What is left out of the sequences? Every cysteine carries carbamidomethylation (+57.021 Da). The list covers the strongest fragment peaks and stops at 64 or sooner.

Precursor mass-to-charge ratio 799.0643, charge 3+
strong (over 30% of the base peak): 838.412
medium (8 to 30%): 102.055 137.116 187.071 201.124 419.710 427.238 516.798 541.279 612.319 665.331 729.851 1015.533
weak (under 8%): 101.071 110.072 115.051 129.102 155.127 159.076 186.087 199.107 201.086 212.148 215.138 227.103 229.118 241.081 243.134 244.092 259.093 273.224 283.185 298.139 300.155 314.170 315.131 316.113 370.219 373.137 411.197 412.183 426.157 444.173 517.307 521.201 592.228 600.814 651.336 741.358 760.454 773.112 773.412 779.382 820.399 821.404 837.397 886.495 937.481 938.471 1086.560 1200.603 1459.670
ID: K(+8)K(+8)GQEADLEAGGEEVPEANGSAGK(+8) (secure, 99%)
Modifications: a heavy SILAC label on K1, a heavy SILAC label on K2 and a heavy SILAC label on K24 | Elemental formula: C79[13C]18H159N23[15N]6O40 | Calculated monoisotopic mass: 2394.1725 Da | Bonds covered: 17 of 23 | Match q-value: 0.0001 | Species: Homo sapiens | Observed mass: 2394.171 Da | Order taken from the database: G3-D7
Fragment matches:
immonium Q	101.071
immonium E	102.055
int(GG)	115.051
b2 2+	137.116
y1	155.127
int(SA)	159.076
int(GQ)	186.087
int(AD)	187.071
int(PE-CO)	199.107
int(EA)	201.086
int(DL-CO)	201.124
y2	212.148
int(LE-CO)	215.138
int(PE)	227.103
int(DL)	229.118
int(EE-H2O)	241.081
int(LE)	243.134
int(GGE)	244.092
int(EE)	259.093
b2	273.224
y3	283.185
int(PEA)	298.139
int(ADL)	300.155
int(LEA)	314.170
int(GQE)	315.131
int(EAD)	316.113
y4	370.219
int(GGEE)	373.137
y9-NH3 2+	411.197
int(PEAN)	412.183
y9 2+	419.710
y5	427.238
int(QEAD)	444.173
y6	541.279
b12 2+	600.814
y7	612.319
b13 2+	665.331
b14 2+	729.851
y8	741.358
b7	773.412
b15 2+	779.382
y9-H2O	820.399
y9	838.412
b8	886.495
y10	937.481
b9	1015.533
b10	1086.560
b12	1200.603

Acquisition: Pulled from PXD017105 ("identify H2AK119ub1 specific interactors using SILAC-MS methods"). organism=Homo sapiens. Experimental condition: strain: HEK293T; material: nuclear extract pull-down; extract: mononucleosome pull-down, in-gel digest; bait: H2AK119ub1 mononucleosome and unmodified H2A mononucleosome mixed. Protein digestion was performed with trypsin. Precursors were fragmented using HCD; instrument: Q Exactive.